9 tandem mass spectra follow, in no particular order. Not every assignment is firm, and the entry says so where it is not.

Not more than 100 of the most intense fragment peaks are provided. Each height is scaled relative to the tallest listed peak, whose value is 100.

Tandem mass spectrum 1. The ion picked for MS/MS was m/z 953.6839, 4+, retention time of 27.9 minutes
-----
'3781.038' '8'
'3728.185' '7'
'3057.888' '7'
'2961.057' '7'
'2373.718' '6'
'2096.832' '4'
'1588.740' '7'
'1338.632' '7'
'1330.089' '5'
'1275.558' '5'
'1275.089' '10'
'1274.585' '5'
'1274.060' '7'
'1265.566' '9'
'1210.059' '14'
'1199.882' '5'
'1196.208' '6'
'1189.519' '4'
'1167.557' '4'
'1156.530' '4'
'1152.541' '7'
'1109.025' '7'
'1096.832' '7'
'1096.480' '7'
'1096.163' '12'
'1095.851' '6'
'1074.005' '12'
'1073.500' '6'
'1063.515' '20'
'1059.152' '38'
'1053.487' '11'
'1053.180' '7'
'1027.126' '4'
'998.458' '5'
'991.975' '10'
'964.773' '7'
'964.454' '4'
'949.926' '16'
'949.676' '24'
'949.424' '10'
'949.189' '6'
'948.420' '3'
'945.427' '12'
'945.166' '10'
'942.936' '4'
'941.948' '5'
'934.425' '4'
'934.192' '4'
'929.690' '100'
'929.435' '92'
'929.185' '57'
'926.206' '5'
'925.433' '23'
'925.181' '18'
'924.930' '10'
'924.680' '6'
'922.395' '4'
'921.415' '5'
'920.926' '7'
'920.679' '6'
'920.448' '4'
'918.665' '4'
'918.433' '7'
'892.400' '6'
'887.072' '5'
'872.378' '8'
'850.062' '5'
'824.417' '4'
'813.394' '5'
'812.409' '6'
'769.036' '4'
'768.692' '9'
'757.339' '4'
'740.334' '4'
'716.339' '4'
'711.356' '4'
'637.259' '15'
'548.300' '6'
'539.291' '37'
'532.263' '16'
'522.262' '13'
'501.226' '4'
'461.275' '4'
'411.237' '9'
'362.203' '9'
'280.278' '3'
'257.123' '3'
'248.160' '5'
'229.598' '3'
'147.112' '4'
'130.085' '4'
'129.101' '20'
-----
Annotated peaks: 147.11 y1, 248.16 y2, 362.20 y3, 461.28 y4, 548.30 y5, 711.36 y6, 812.41 y7, 1063.52 y9, 532.26 y9(2+), 991.98 y17(2+), 1073.50 y18(2+), 1109.03 y19(2+), 1152.54 y20(2+), 768.69 y20(3+), 1210.06 y21(2+), 892.40 y23(3+), 1059.15 y28(3+), 637.26 b5, 922.40 b8, 1265.57 b11, 129.10 y1-H2O, 130.09 y1-NH3, 411.24 b4-H3PO4, 539.29 b5-H3PO4, 824.42 b8-H3PO4, 1167.56 b11-H3PO4, 929.19 prec-H3PO4(4+), 949.19 prec-H2O(4+), 949.42 prec-NH3(4+), 501.23 internal-PSTSQ, 929.44 prec-H3PO4(4+) iso1, 929.69 prec-H3PO4(4+) iso2, 949.68 prec-NH3(4+) iso1, 949.93 prec-NH3(4+) iso2, 1074.01 y18(2+) iso1
Shortlist: {"KS[Phospho]NVQPSTSQQQDSAYTKEEMTTVHNTYSVNTK": 0.95}

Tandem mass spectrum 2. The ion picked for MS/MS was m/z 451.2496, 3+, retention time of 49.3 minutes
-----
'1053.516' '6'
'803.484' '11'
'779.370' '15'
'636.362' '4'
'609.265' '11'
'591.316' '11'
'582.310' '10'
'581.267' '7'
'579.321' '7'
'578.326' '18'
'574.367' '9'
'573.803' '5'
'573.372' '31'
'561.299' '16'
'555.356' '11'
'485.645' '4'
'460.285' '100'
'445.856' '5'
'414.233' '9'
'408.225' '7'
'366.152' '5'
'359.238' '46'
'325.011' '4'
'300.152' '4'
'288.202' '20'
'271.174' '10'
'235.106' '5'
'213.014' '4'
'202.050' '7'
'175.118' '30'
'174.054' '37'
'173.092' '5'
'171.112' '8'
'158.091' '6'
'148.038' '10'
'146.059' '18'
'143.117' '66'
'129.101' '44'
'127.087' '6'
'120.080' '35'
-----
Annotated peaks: 175.12 y1, 288.20 y2, 359.24 y3, 460.29 y4, 573.37 y5, 591.32 y9(2+), 171.11 b2, 414.23 b4, 561.30 b5, 779.37 b6, 158.09 y1-NH3, 271.17 y2-NH3, 555.36 y5-H2O, 582.31 y9-H2O(2+), 143.12 a2, 173.09 internal-TA, 609.27 internal-KDFW[Dioxidation], 120.08 immonium F
Shortlist: {"GIKDFW[Dioxidation]LTALR": 0.90}

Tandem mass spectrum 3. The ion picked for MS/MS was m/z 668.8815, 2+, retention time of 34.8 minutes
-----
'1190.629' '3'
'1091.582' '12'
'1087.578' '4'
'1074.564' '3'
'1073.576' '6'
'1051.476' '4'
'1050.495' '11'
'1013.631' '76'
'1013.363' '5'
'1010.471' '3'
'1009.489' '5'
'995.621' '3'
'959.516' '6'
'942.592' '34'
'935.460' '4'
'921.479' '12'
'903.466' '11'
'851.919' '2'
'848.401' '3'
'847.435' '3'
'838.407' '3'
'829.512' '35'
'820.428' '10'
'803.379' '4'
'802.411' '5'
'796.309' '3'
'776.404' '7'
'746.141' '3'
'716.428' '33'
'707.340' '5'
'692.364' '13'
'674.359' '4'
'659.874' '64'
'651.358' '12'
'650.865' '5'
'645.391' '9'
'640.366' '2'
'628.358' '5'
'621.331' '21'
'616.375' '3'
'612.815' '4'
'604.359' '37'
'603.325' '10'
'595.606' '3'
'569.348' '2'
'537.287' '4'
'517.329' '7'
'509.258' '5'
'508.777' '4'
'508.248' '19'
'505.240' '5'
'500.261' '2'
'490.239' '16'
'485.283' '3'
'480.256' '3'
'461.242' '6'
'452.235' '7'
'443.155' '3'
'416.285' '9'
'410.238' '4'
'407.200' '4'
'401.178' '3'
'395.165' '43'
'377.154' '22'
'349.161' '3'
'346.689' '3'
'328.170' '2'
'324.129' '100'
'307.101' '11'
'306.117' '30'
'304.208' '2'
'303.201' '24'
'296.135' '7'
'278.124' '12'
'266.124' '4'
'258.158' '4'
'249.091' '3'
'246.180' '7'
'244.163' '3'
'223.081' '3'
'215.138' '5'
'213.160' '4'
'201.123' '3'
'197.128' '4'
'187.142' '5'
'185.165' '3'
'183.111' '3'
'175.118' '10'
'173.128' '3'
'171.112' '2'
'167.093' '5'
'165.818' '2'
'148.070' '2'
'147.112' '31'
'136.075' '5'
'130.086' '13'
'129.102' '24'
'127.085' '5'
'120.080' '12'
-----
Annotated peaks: 147.11 y1, 246.18 y2, 303.20 y3, 416.29 y4, 517.33 y5, 645.39 y6, 716.43 y7, 829.51 y8, 942.59 y9, 1013.63 y10, 604.36 y11(2+), 324.13 b2, 395.17 b3, 508.25 b4, 621.33 b5, 692.36 b6, 346.69 b6(2+), 820.43 b7, 921.48 b8, 461.24 b8(2+), 1091.58 b10, 129.10 y1-H2O, 130.09 y1-NH3, 628.36 y6-NH3, 995.62 y10-H2O, 306.12 b2-H2O, 377.15 b3-H2O, 490.24 b4-H2O, 603.33 b5-H2O, 674.36 b6-H2O, 802.41 b7-H2O, 903.47 b8-H2O, 452.24 b8-H2O(2+), 508.78 b9-H2O(2+), 1073.58 b10-H2O, 1074.56 b10-NH3, 537.29 b10-H2O(2+), 296.14 a2, 480.26 a4, 659.87 prec-H2O(2+), 171.11 internal-LG, 187.14 internal-TL-CO, 197.13 internal-TL-H2O, 215.14 internal-TL, 266.12 internal-H[Carbamidomethyl]A
Shortlist: {"EH[Carbamidomethyl]ALLAQTLGVK": 0.70}

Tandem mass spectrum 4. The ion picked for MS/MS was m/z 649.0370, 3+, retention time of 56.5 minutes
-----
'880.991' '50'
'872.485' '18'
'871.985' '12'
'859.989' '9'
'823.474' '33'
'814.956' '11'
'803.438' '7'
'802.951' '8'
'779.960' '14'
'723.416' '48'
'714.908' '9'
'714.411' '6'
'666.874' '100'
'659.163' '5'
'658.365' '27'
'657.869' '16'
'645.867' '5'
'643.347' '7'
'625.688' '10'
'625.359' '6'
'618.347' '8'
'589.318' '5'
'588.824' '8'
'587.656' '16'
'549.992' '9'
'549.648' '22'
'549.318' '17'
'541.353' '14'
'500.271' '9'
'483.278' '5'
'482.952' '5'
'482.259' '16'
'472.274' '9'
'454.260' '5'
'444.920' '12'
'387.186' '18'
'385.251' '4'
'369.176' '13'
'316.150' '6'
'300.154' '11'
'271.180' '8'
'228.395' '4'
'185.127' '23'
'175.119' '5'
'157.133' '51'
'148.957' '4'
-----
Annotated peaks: 175.12 y1, 385.25 y3, 541.35 y4, 271.18 y4(2+), 618.35 y10(2+), 666.87 y11(2+), 723.42 y12(2+), 779.96 y13(2+), 823.47 y14(2+), 549.32 y14(3+), 880.99 y15(2+), 587.66 y15(3+), 625.36 y16(3+), 185.13 b2, 300.15 b3, 387.19 b4, 500.27 b5, 657.87 y11-H2O(2+), 658.37 y11-NH3(2+), 714.41 y12-H2O(2+), 714.91 y12-NH3(2+), 814.96 y14-NH3(2+), 871.99 y15-H2O(2+), 872.49 y15-NH3(2+), 369.18 b4-H2O, 482.26 b5-H2O, 157.13 a2, 472.27 a5, 316.15 internal-LDS, 549.65 y14(3+) iso1, 625.69 y16(3+) iso1
Shortlist: {"ALDSIIPPQRPTDRPLR": 0.99}

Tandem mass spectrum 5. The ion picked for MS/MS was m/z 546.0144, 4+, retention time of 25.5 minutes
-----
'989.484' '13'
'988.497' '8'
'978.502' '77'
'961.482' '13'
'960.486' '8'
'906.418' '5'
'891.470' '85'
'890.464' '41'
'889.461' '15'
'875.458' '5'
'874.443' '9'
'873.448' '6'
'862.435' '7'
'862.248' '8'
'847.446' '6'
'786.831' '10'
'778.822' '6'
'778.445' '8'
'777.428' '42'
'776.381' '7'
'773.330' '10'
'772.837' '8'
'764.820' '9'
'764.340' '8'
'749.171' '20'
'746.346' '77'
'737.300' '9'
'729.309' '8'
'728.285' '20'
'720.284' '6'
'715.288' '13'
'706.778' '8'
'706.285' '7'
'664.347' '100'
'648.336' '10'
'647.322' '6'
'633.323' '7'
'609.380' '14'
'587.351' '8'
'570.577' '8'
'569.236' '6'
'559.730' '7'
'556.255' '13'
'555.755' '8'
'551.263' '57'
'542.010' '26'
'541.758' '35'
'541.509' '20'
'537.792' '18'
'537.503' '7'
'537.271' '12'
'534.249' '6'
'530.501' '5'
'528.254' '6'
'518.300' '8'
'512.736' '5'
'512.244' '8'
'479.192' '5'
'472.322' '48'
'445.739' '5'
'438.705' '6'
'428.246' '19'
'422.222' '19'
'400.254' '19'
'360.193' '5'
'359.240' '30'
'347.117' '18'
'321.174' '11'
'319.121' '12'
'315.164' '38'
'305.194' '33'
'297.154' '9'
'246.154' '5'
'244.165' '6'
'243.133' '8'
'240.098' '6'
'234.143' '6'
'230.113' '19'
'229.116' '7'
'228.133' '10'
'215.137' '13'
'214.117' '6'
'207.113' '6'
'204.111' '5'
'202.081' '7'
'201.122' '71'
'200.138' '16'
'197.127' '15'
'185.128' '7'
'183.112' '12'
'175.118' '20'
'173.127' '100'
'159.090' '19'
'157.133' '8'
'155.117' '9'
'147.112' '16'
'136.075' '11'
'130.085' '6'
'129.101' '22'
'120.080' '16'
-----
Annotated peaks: 175.12 y1, 246.15 y2, 359.24 y3, 472.32 y4, 609.38 y5, 305.19 y5(2+), 537.27 y9(2+), 906.42 y15(2+), 737.30 b12(2+), 786.83 b13(2+), 570.58 b14(3+), 728.29 b12-H2O(2+), 541.51 prec-H2O(4+), 541.76 prec-NH3(4+), 542.01 prec-NH3(4+) iso1
Shortlist: {"QIQEHEQNTPETVHLIAR, carrying a calcium ion in place of two protons (+37.947 Da) at an undetermined site": 0.40}

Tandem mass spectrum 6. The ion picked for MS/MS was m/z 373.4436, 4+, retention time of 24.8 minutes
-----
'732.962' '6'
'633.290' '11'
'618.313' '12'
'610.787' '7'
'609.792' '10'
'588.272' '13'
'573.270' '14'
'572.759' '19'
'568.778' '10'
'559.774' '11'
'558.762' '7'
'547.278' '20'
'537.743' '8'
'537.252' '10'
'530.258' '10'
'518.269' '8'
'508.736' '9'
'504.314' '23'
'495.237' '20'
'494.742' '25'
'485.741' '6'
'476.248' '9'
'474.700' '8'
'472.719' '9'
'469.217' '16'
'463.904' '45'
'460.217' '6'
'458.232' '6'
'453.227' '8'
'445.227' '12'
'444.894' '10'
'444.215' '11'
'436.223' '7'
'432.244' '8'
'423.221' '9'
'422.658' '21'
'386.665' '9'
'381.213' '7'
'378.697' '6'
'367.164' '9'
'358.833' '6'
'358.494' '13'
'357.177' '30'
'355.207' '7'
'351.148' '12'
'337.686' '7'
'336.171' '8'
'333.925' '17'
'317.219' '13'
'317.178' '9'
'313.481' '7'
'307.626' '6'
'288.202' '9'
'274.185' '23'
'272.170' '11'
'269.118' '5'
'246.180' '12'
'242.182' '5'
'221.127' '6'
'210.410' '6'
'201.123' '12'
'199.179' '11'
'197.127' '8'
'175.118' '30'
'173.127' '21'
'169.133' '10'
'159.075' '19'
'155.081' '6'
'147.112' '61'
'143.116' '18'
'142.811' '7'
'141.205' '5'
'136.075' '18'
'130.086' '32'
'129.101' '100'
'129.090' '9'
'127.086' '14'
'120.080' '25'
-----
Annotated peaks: 147.11 y1, 246.18 y2, 317.22 y3, 432.24 y4, 469.22 y9(2+), 568.78 y11(2+), 618.31 y12(2+), 444.89 y13(3+), 333.93 y13(4+), 463.90 y14(3+), 159.08 b2, 494.74 b10(2+), 530.26 b11(2+), 129.10 y1-H2O, 130.09 y1-NH3, 460.22 y9-H2O(2+), 559.77 y11-H2O(2+), 609.79 y12-NH3(2+), 485.74 b10-H2O(2+), 357.18 internal-ADAV, 445.23 y13(3+) iso1
Shortlist: {"TGPVAKPLADADAVK with a calcium ion in place of two protons (+37.947 Da); the site is not settled": 0.90}

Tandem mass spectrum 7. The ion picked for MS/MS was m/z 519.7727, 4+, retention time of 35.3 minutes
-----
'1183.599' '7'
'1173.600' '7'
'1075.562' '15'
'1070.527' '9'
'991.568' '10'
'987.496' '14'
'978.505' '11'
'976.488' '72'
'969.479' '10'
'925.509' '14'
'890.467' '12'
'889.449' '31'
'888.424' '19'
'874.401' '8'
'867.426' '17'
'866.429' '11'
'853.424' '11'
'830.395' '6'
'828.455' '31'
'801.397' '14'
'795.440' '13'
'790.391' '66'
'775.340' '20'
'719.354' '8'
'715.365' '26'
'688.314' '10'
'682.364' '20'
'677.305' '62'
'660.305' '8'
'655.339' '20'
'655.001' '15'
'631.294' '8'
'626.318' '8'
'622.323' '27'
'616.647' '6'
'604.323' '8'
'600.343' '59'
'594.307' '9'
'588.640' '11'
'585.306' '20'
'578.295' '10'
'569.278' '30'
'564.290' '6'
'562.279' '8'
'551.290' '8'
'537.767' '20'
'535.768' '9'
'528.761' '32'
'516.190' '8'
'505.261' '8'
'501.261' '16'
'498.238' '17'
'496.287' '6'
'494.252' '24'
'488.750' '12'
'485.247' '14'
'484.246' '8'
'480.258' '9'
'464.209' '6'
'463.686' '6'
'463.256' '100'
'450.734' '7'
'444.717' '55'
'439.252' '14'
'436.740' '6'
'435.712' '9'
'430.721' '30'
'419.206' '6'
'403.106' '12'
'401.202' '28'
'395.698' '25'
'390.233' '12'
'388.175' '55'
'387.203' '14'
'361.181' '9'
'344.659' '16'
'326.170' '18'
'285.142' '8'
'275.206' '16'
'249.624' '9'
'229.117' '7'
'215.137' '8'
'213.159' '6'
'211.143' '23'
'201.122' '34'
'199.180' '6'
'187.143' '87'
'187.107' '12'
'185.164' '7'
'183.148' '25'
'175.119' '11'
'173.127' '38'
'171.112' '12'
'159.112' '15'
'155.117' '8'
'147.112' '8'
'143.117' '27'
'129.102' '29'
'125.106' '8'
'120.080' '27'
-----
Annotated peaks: 147.11 y1, 275.21 y2, 390.23 y3, 562.28 y4, 677.31 y5, 790.39 y6, 395.70 y6(2+), 889.45 y7, 976.49 y8, 488.75 y8(2+), 326.17 y8(3+), 1075.56 y9, 853.42 y15(2+), 569.28 y15(3+), 655.00 y18(3+), 201.12 b2, 387.20 b8(2+), 888.42 b9, 444.72 b9(2+), 501.26 b10(2+), 594.31 b12(2+), 129.10 y1-H2O, 187.11 y3-NH3(2+), 435.71 b9-H2O(2+), 585.31 b12-H2O(2+), 173.13 a2, 403.11 internal-DD[Carbamidomethyl]D, 516.19 internal-IDD[Carbamidomethyl]D, 655.34 y18(3+) iso1
Shortlist: {"LSGLGHAHDLVSVIDD[Carbamidomethyl]DKK": 0.40, "LSGLGHAHDLVSVID[Carbamidomethyl]DDKK": 0.30}
Too few site-determining ions to place the modification firmly.

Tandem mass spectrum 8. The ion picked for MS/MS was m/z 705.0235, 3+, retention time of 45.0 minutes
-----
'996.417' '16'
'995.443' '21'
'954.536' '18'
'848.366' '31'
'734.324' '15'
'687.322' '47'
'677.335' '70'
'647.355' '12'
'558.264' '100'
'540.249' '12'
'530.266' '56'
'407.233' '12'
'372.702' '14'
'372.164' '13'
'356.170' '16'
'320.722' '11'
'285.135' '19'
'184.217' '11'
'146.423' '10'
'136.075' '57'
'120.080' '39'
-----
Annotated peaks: 734.32 y6, 848.37 y7, 995.44 y8, 647.36 b6, 372.70 b7(2+), 954.54 b9, 120.08 immonium F, 136.08 immonium Y
Shortlist: {"LPIGHEPPIYFNDDEISR selected as M+1": 0.90}

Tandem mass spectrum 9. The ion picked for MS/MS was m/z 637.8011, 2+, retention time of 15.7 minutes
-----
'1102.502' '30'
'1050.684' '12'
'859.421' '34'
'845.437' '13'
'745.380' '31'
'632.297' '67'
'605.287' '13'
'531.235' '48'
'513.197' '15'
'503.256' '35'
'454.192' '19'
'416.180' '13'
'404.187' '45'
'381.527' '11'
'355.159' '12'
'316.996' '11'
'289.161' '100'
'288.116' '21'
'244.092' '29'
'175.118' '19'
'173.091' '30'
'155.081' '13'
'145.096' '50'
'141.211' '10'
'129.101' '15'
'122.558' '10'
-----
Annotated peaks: 175.12 y1, 289.16 y2, 404.19 y3, 503.26 y4, 632.30 y5, 745.38 y6, 859.42 y7, 1102.50 y9, 173.09 b2, 288.12 b3, 416.18 b4, 155.08 b2-H2O, 513.20 b5-NH3, 145.10 a2, 244.09 internal-DQ
Shortlist: {"TADQNIEVN[Deamidated]NR": 0.95}

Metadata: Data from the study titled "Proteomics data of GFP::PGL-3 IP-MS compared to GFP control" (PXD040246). The specimen is from Caenorhabditis elegans. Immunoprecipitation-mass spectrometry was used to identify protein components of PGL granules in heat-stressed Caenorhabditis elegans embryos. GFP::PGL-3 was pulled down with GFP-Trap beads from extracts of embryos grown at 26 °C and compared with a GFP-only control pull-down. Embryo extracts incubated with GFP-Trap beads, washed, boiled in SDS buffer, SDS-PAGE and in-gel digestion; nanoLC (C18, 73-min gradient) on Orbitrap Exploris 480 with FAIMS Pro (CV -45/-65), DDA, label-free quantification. Sample details: material: embryos; treatment: heat stress (26 °C); extract: GFP-Trap immunoprecipitation. Proteolysis was carried out with trypsin. Fragmentation: HCD; instrument: Orbitrap Exploris 480.